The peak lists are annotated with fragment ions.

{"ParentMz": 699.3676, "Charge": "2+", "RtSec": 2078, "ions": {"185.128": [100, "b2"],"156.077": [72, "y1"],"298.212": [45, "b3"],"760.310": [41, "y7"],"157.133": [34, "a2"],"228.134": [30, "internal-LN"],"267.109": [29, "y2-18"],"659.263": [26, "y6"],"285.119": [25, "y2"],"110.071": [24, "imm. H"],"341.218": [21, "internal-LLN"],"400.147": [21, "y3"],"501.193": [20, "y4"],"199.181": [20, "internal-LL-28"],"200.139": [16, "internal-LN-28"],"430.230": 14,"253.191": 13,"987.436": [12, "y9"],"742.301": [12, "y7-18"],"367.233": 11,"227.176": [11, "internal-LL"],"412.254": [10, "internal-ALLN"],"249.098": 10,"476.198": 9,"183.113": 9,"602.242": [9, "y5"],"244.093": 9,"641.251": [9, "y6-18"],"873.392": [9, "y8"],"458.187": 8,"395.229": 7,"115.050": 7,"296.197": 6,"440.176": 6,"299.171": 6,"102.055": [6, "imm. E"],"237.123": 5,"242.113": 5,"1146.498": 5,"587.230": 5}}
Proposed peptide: LALLNITGTTDEH (confident)
Chemical formula: C60H100N16O22
Calculated monoisotopic mass: 1396.7198 Da
Explained intensity: 82%
Measured neutral mass: 1396.721 Da
Specificity: one end was not made by the enzyme
Order not shown by the fragments: L1-A2

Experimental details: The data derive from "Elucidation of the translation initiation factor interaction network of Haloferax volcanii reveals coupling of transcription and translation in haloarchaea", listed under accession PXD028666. Species sampled: Haloferax volcanii. Sample conditions: material: cytoplasmic extract, nickel affinity eluate; extract: His6-tag co-affinity isolation, tryptic digest. enzyme=trypsin. Fragmentation was carried out by HCD, with LTQ Orbitrap Velos as the instrument.